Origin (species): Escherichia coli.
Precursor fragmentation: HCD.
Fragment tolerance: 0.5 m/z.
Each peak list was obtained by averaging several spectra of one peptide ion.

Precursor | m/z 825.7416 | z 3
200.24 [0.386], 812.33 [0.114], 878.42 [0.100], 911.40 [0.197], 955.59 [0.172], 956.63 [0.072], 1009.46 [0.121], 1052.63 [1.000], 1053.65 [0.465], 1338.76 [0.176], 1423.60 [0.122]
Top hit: NIVDGNHQMEPGMPESFNVLL(+6.02)K [low, 60%]; or something else [low, 40%]
Fragment ions: 200.24 = a(2) | 878.42 = b(8) | 955.59 = y(8) | 956.63 = y(8) M+1 | 1009.46 = b(9) | 1052.63 = y(9) | 1053.65 = y(9) M+1 | 1423.60 = b(13)